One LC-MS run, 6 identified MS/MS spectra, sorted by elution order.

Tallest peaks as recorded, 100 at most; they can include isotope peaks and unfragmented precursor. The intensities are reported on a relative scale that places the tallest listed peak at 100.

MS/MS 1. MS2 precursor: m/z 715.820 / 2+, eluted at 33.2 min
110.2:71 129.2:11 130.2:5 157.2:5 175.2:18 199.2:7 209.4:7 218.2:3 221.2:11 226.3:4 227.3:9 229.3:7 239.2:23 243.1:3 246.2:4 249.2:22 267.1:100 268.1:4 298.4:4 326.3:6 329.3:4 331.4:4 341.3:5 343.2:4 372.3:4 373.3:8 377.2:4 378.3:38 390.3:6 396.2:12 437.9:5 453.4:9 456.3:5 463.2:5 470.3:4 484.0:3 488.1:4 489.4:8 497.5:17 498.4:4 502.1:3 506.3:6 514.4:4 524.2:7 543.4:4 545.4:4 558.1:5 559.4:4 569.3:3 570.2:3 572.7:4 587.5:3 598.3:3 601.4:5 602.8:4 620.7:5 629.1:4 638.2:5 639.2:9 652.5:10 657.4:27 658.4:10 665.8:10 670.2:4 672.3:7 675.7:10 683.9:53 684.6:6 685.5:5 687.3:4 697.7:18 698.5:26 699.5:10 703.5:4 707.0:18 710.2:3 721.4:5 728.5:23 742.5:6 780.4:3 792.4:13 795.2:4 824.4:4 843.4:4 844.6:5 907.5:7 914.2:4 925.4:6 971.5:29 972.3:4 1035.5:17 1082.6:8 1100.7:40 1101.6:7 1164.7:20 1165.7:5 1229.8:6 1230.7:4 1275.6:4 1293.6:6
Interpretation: HEEGADANTLM(ox)AR
Confidence in the match: secure
Peak annotations: 175.2 y1 | 246.2 y2 | 721.4 y6 | 792.4 y7 | 1035.5 y10 | 1164.7 y11 | 1293.6 y12 | 267.1 b2 | 396.2 b3 | 453.4 b4 | 524.2 b5 | 639.2 b6 | 710.2 b7 | 824.4 b8 | 925.4 b9 | 157.2 y1-H2O | 489.4 y4-NH3 | 703.5 y6-H2O | 1275.6 y12-H2O | 249.2 b2-H2O | 378.3 b3-H2O | 239.2 a2 | 707.0 precursor-H2O++ | 1165.7 y11 iso1

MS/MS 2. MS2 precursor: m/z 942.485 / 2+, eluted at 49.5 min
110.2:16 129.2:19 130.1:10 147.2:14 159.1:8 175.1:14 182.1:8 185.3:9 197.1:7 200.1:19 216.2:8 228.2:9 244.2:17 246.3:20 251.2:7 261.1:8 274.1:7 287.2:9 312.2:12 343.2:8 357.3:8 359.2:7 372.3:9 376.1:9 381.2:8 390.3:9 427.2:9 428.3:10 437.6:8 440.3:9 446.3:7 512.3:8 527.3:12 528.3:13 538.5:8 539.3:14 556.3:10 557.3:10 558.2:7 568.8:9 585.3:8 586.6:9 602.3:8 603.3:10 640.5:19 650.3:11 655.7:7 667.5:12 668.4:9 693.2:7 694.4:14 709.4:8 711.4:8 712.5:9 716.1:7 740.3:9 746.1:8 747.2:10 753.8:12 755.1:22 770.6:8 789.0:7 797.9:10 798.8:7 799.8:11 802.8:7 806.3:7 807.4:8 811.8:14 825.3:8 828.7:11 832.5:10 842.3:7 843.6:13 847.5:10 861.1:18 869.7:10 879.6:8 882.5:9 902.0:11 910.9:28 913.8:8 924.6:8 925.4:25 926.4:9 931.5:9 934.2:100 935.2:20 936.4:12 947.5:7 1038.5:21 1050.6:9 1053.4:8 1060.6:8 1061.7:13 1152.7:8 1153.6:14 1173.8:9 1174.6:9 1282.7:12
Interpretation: QASWTHLENSKNELVK
Confidence in the match: secure
Peak annotations: 147.2 y1 | 246.3 y2 | 359.2 y3 | 602.3 y5 | 931.5 y8 | 1060.6 y9 | 1173.8 y10 | 200.1 b2 | 287.2 b3 | 711.4 b6 | 1282.7 b11 | 129.2 y1-H2O | 712.5 y6-H2O | 182.1 b2-H2O | 556.3 b5-H2O | 694.4 b6-NH3 | 806.3 b7-H2O | 807.4 b7-NH3 | 1050.6 b9-NH3 | 110.2 H immonium | 159.1 W immonium

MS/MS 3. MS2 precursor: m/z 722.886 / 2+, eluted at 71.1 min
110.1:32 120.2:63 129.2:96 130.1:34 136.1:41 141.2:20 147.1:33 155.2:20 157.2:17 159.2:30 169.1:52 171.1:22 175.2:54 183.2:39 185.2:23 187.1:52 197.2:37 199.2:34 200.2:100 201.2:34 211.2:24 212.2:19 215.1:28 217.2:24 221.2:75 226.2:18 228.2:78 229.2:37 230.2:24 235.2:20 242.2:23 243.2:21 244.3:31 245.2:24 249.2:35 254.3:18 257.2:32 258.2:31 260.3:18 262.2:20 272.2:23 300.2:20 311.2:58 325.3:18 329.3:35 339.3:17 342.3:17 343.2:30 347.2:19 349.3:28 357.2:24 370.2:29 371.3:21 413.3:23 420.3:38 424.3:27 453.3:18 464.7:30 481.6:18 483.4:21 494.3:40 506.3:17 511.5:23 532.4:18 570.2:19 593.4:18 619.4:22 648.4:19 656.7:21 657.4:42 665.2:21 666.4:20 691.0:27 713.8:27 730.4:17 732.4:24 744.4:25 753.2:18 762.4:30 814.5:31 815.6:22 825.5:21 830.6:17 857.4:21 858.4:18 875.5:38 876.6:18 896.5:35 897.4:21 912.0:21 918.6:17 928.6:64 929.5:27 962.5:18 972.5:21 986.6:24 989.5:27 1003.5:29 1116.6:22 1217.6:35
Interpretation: NLTLQLNEVASDK
Confidence in the match: secure
Peak annotations: 147.1 y1 | 262.2 y2 | 349.3 y3 | 420.3 y4 | 648.4 y6 | 762.4 y7 | 875.5 y8 | 1003.5 y9 | 1116.6 y10 | 1217.6 y11 | 228.2 b2 | 329.3 b3 | 129.2 y1-H2O | 744.4 y7-H2O | 986.6 y9-NH3 | 211.2 b2-NH3 | 311.2 b3-H2O | 424.3 b4-H2O | 200.2 a2 | 713.8 precursor-H2O++ | 876.6 y8 iso1

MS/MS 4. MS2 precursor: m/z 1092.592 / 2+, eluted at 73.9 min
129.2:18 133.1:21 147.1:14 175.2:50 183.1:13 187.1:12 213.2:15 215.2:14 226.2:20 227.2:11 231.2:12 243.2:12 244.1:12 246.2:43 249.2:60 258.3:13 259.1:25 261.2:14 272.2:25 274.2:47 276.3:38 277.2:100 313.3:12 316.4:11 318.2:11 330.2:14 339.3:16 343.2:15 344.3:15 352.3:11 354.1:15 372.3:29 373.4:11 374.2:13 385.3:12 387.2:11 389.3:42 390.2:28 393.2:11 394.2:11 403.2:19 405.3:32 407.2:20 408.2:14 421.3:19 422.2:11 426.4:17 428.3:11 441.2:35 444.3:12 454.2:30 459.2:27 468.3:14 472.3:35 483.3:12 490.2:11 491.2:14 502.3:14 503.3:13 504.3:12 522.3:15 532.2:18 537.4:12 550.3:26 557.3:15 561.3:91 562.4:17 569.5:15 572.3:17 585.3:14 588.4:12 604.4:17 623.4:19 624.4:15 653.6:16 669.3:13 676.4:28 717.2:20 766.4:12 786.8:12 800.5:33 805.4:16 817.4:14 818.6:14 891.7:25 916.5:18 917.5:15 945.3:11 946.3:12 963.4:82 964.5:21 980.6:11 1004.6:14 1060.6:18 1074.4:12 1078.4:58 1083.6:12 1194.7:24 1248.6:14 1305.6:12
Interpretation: ELNDIPQQELIGHQLALPR
Confidence in the match: probable
Peak annotations: 175.2 y1 | 272.2 y2 | 385.3 y3 | 569.5 y5 | 891.7 y8 | 1004.6 y9 | 800.5 y14++ | 243.2 b2 | 472.3 b4 | 585.3 b5 | 339.3 b3-H2O | 454.2 b4-H2O | 215.2 a2 | 444.3 a4 | 557.3 a5 | 1083.6 precursor-H2O++

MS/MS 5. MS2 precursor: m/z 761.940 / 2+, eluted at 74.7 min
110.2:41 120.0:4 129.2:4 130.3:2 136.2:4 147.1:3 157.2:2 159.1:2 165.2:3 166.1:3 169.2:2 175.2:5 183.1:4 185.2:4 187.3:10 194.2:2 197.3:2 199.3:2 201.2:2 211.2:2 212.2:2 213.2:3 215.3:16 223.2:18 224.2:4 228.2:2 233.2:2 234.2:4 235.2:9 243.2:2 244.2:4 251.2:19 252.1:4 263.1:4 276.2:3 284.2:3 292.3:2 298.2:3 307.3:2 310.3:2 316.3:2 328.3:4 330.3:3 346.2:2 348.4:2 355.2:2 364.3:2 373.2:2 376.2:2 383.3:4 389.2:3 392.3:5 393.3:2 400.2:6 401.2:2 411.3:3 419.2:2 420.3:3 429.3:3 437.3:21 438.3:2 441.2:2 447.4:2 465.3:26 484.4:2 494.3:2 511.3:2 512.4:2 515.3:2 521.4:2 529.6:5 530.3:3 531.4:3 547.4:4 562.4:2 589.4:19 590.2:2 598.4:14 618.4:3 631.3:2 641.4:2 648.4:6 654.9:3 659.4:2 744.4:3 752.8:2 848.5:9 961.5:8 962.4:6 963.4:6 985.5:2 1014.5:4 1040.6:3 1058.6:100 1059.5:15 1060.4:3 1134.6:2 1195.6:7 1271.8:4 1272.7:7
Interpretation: TLLHPLSLTFPAGR
Confidence in the match: secure
Peak annotations: 175.2 y1 | 400.2 y4 | 547.4 y5 | 648.4 y6 | 848.5 y8 | 961.5 y9 | 1058.6 y10 | 1195.6 y11 | 598.4 y11++ | 654.9 y12++ | 215.3 b2 | 328.3 b3 | 465.3 b4 | 562.4 b5 | 157.2 y1-H2O | 383.3 y4-NH3 | 1040.6 y10-H2O | 589.4 y11-H2O++ | 310.3 b3-H2O | 187.3 a2 | 437.3 a4 | 110.2 H immonium | 120.0 F immonium | 401.2 y4 iso1 | 962.4 y9 iso1 | 1059.5 y10 iso1

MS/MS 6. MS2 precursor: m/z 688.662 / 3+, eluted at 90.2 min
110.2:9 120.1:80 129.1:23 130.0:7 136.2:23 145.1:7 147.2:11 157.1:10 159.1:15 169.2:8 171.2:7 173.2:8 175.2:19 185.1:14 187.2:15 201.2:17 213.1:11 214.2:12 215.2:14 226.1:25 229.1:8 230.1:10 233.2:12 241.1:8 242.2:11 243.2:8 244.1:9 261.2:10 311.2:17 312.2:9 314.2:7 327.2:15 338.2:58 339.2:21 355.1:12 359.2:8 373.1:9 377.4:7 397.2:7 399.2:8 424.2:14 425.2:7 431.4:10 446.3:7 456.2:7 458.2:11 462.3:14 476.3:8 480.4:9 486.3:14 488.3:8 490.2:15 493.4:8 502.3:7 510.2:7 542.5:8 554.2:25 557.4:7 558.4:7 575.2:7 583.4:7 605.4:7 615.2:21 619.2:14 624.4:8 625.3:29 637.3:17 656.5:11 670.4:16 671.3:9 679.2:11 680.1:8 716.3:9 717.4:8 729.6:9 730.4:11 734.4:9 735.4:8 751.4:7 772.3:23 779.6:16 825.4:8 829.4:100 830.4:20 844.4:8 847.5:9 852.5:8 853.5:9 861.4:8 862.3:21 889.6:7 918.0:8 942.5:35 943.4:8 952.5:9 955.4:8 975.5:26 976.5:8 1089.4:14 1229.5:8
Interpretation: ETNYEPQLFLGFATDYR
Confidence in the match: secure
Peak annotations: 175.2 y1 | 338.2 y2 | 554.2 y4 | 625.3 y5 | 772.3 y6 | 829.4 y7 | 942.5 y8 | 1089.4 y9 | 637.3 b5 | 734.4 b6 | 862.3 b7 | 975.5 b8 | 488.3 b8++ | 157.1 y1-H2O | 213.1 b2-H2O | 327.2 b3-H2O | 490.2 b4-H2O | 619.2 b5-H2O | 716.3 b6-H2O | 844.4 b7-H2O | 120.1 F immonium | 136.2 Y immonium | 830.4 y7 iso1 | 943.4 y8 iso1 | 976.5 b8 iso1

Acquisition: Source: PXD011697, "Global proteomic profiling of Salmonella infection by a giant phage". Source species: Salmonella phage SPN3US. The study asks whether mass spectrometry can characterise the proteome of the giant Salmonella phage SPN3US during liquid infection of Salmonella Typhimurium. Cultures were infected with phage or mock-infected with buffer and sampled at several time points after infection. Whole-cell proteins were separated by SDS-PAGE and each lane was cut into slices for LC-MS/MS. Conditions of this sample: material: cells; medium: M9CA medium with glucose. Enzymatic digestion was performed using trypsin. Source instrument: Orbitrap Fusion Lumos. Fragment m/z values are accurate only to about 0.5.